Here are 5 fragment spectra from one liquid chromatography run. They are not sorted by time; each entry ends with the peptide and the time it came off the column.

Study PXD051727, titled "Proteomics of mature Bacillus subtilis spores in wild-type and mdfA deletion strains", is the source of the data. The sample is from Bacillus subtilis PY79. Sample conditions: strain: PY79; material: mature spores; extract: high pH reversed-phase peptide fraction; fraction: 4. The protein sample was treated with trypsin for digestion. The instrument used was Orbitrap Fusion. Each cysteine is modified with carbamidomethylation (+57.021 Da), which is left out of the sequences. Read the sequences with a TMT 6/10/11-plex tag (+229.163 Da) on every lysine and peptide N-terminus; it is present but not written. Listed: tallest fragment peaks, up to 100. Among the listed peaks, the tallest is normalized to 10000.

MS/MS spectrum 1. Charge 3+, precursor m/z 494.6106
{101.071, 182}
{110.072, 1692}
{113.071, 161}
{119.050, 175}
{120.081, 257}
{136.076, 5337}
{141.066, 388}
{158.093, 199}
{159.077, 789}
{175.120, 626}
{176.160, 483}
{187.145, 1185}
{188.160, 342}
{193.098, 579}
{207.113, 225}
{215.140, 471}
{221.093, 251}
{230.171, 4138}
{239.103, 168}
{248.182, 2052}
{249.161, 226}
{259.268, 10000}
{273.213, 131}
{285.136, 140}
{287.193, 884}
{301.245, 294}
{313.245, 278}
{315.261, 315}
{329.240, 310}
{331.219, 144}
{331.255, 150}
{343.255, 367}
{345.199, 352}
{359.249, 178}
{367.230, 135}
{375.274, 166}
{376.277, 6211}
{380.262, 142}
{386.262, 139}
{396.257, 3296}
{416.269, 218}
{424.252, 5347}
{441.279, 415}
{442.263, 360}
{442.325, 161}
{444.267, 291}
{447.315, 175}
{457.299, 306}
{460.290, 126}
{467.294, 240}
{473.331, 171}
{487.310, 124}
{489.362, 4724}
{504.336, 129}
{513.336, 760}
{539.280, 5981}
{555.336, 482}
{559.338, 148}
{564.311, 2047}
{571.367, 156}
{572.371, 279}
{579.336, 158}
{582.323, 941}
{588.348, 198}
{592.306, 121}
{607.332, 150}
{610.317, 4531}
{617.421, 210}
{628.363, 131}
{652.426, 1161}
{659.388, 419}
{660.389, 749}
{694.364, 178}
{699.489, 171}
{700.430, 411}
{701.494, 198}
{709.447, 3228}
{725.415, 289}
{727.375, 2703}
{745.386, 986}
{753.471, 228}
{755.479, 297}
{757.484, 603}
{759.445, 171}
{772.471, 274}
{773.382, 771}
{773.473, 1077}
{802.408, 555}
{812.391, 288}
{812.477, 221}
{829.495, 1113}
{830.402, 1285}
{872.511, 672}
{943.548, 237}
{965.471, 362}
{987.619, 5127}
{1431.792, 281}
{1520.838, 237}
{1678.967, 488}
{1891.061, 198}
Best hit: GHN[Deamidated]AYGYLK
Est. probability: 99%
Labelled peaks: 376.28 (y(1)), 489.36 (y(2)), 652.43 (y(3)), 709.45 (y(4)), 872.51 (y(5)), 943.55 (y(6)), 287.19 (b(1)), 424.25 (b(2)), 539.28 (b(3)), 610.32 (b(4)), 773.38 (b(5)), 830.40 (b(6)), 359.25 (y(1)-NH3), 592.31 (b(4)-H2O), 812.39 (b(6)-H2O), 396.26 (a(2)), 582.32 (a(4)), 745.39 (a(5)), 802.41 (a(6)), 193.10 (int YG-CO), 221.09 (int YG), 110.07 (imm(H)), 136.08 (imm(Y)), 230.17 (whole tag)
Retention time: 39.6 min

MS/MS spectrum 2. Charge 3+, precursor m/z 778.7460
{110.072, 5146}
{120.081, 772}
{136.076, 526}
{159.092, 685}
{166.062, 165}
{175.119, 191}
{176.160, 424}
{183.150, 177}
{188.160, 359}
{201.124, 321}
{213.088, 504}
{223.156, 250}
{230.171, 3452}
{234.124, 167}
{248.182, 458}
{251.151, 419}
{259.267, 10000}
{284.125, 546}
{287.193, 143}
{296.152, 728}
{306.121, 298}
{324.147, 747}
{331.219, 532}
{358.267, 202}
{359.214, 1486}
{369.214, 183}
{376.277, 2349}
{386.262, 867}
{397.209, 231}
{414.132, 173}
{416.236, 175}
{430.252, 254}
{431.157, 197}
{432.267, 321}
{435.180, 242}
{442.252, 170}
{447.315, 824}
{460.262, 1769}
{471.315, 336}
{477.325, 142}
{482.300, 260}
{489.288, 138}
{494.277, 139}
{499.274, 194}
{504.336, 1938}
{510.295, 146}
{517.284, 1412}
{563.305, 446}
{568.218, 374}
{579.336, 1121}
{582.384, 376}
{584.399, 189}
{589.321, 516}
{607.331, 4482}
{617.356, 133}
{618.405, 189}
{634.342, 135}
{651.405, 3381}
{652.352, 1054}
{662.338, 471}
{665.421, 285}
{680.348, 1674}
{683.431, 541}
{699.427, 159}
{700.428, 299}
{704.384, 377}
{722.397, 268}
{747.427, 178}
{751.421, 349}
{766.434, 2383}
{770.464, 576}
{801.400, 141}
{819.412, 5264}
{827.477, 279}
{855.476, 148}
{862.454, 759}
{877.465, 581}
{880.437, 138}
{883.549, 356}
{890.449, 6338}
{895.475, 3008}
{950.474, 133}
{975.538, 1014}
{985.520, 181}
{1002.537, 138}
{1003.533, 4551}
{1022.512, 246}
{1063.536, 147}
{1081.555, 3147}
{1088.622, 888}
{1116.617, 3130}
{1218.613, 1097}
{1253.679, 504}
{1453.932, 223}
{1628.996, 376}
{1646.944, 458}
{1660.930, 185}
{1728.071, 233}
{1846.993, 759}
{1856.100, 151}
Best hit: ETFPN[Deamidated]ALLHWEDFGAK
Est. probability: 99%
Labelled peaks: 376.28 (y(1)), 447.32 (y(2)), 504.34 (y(3)), 651.41 (y(4)), 766.43 (y(5)), 895.48 (y(6)), 1081.56 (y(7)), 1218.61 (y(8)), 359.21 (b(1)), 460.26 (b(2)), 607.33 (b(3)), 704.38 (b(4)), 819.41 (b(5)), 890.45 (b(6)), 1003.53 (b(7)), 1116.62 (b(8)), 1253.68 (b(9)), 358.27 (y(1)-H2O), 877.47 (y(6)-H2O), 1063.54 (y(7)-H2O), 442.25 (b(2)-H2O), 589.32 (b(3)-H2O), 801.40 (b(5)-H2O), 985.52 (b(7)-H2O), 331.22 (a(1)), 432.27 (a(2)), 579.34 (a(3)), 862.45 (a(6)), 975.54 (a(7)), 1088.62 (a(8)), 213.09 (int PN[Deamidated]), 223.16 (int LH-CO), 251.15 (int LH), 284.13 (int PN[Deamidated]A), 296.15 (int HW-CO), 324.15 (int HW), 397.21 (int PN[Deamidated]AL), 431.16 (int WED), 510.30 (int PN[Deamidated]ALL), 568.22 (int HWED), 110.07 (imm(H)), 120.08 (imm(F)), 159.09 (imm(W)), 230.17 (whole tag)
Retention time: 88.0 min

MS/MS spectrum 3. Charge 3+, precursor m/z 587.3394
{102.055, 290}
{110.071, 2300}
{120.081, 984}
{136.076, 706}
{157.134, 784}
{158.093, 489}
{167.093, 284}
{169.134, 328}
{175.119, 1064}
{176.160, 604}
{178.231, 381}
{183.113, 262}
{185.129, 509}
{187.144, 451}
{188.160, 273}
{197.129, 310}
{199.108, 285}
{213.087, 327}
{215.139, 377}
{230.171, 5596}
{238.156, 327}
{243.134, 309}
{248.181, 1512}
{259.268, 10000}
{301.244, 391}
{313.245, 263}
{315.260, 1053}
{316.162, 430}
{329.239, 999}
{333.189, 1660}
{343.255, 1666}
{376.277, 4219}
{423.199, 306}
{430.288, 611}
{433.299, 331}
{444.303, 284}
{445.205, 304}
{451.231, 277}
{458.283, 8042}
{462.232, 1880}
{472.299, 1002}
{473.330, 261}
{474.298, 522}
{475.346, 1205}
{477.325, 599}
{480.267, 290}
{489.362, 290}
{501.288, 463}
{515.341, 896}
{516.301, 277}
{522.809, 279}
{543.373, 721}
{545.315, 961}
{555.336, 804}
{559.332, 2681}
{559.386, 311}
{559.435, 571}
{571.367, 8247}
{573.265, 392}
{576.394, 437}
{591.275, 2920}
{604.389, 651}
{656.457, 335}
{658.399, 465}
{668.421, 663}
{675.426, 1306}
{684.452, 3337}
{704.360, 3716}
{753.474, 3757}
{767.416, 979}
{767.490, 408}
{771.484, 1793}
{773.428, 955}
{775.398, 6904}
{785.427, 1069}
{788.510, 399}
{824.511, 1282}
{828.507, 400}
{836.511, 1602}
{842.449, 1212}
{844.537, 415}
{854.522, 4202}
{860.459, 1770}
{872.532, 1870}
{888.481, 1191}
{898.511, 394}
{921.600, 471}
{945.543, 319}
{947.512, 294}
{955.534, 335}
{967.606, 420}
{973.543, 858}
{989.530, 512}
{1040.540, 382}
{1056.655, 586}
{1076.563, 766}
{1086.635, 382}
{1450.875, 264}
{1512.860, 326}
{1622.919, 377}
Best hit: VELISTIAIEEGTR
Est. probability: 99%
Labelled peaks: 175.12 (y(1)), 333.19 (y(3)), 462.23 (y(4)), 591.28 (y(5)), 704.36 (y(6)), 775.40 (y(7)), 888.48 (y(8)), 989.53 (y(9)), 1076.56 (y(10)), 329.24 (b(1)), 458.28 (b(2)), 571.37 (b(3)), 684.45 (b(4)), 771.48 (b(5)), 872.53 (b(6)), 1056.66 (b(8)), 158.09 (y(1)-NH3), 316.16 (y(3)-NH3), 445.21 (y(4)-NH3), 573.27 (y(5)-H2O), 753.47 (b(5)-H2O), 854.52 (b(6)-H2O), 967.61 (b(7)-H2O), 301.24 (a(1)), 430.29 (a(2)), 543.37 (a(3)), 656.46 (a(4)), 844.54 (a(6)), 157.13 (int IA-CO), 185.13 (int IA), 187.14 (int TI-CO), 197.13 (int TI-H2O), 215.14 (int TI), 243.13 (int EL), 102.06 (imm(E)), 230.17 (whole tag)
Retention time: 80.6 min

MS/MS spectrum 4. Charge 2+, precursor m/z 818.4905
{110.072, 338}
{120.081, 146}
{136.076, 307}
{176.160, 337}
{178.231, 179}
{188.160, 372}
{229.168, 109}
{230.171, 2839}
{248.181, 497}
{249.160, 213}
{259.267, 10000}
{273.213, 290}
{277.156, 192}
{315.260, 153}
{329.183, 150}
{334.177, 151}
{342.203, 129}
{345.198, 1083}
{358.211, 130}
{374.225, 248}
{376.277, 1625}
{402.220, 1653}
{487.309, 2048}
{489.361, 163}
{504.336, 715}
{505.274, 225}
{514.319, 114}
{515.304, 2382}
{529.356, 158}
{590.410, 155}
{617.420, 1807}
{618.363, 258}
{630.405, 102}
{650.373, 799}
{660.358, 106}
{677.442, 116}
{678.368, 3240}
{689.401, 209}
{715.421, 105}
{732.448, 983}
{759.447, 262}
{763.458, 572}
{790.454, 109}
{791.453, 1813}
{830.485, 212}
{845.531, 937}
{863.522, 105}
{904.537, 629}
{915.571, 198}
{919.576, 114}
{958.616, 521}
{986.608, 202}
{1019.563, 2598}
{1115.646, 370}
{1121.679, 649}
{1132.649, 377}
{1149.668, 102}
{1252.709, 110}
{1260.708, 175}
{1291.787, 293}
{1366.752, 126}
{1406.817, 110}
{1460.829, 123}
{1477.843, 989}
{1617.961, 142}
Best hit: N[Deamidated]GIYIIDLQK
Est. probability: 99%
Labelled peaks: 376.28 (y(1)), 504.34 (y(2)), 617.42 (y(3)), 732.45 (y(4)), 845.53 (y(5)), 958.62 (y(6)), 1121.68 (y(7)), 1291.79 (y(9)), 345.20 (b(1)), 402.22 (b(2)), 515.30 (b(3)), 678.37 (b(4)), 791.45 (b(5)), 904.54 (b(6)), 1019.56 (b(7)), 1132.65 (b(8)), 1260.71 (b(9)), 715.42 (y(4)-NH3), 660.36 (b(4)-H2O), 374.23 (a(2)), 487.31 (a(3)), 650.37 (a(4)), 763.46 (a(5)), 249.16 (int IY-CO), 277.16 (int IY), 334.18 (int GIY), 342.20 (int IID), 136.08 (imm(Y)), 230.17 (whole tag)
Retention time: 77.8 min

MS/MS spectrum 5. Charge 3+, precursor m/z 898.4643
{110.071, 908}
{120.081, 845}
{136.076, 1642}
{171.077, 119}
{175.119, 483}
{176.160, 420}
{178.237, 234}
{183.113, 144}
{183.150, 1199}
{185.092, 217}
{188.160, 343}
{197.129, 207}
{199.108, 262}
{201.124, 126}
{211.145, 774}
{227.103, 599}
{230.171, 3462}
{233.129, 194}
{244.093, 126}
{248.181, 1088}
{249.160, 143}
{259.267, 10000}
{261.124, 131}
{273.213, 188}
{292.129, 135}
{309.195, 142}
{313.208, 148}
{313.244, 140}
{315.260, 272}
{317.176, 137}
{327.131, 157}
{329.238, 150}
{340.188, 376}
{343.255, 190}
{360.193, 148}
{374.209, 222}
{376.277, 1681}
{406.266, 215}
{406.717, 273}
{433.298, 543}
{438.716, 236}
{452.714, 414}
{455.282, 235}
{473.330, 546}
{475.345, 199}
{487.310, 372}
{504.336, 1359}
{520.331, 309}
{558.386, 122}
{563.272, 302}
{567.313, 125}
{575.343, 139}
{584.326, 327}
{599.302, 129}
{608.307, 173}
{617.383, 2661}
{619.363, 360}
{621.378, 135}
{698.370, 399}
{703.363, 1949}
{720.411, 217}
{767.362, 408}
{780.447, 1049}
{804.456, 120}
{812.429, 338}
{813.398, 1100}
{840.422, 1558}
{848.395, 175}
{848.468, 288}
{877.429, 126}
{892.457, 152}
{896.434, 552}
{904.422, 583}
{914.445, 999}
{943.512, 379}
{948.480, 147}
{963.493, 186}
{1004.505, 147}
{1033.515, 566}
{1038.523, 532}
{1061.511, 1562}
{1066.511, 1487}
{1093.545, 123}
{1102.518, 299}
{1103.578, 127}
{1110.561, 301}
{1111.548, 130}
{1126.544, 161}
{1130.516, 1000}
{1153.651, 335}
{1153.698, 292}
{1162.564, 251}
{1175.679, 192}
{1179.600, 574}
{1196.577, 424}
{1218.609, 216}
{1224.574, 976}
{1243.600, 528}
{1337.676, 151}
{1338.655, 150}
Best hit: M[Oxidation]FQDHPELLNIFN[Deamidated]QTN[Deamidated]QK
Est. probability: 90%
Labelled peaks: 376.28 (y(1)), 504.34 (y(2)), 619.36 (y(3)), 720.41 (y(4)), 848.47 (y(5)), 963.49 (y(6)), 1110.56 (y(7)), 767.36 (b(4)), 904.42 (b(5)), 452.71 (b(5)^2), 1130.52 (b(7)), 1243.60 (b(8)), 487.31 (y(2)-NH3), 1093.55 (y(7)-NH3), 703.36 (b(4)-CH4SO), 840.42 (b(5)-CH4SO), 1066.51 (b(7)-CH4SO), 1179.60 (b(8)-CH4SO), 914.45 (b(13)-H2O^2), 1102.52 (a(7)), 892.46 (prec-H2O^3), 110.07 (imm(H)), 120.08 (imm(F)), 230.17 (whole tag)
Retention time: 79.9 min